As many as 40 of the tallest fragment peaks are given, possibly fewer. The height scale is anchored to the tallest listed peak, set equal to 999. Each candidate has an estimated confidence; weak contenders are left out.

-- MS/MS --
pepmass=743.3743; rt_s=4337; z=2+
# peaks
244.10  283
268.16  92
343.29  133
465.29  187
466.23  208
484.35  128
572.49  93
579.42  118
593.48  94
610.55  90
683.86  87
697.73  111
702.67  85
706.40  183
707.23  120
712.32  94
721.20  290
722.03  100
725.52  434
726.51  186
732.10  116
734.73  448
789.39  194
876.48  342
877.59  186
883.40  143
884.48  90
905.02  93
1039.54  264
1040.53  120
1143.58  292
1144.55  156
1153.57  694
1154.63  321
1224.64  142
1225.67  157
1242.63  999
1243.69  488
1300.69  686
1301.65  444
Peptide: [Carbamidomethyl]-KFNYSSVMEVPK, 85%; else K[Carbamidomethyl]FNYSSVMEVPK, 5%
Same sequence; the site is what is uncertain.
Mods: carbamidomethylation on the N-terminus
Molecular formula: C67H104N16O20S
Calculated mass: 1484.7334 Da
Intensity explained: 70%
Backbone bonds with an ion: 8 of 11
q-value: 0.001
Neutral mass: 1484.734 Da
Interpreted peaks, assuming the first:
- y2+, 244.10
- y3+, 343.29
- b9++, 572.49
- parent-H2O++, 734.73
- y7+, 789.39
- y8+, 876.48
- y8+ isotope, 877.59
- b7+, 883.40
- b7+ isotope, 884.48
- y9+, 1039.54
- y9+ isotope, 1040.53
- b9+, 1143.58
- b9+ isotope, 1144.55
- y10+, 1153.57
- y10+ isotope, 1154.63
- b10-H2O+, 1224.64
- b10-NH3+, 1225.67
- b10+, 1242.63
- b10+ isotope, 1243.69
- y11+, 1300.69
- y11+ isotope, 1301.65

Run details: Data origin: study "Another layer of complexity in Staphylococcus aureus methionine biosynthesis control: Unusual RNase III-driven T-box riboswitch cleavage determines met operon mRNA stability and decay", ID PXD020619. The sample material stems from Staphylococcus aureus subsp. aureus str. Newman. Cleaved with trypsin. The data were collected using CID fragmentation. Expect fragment mass errors of up to 0.5 m/z.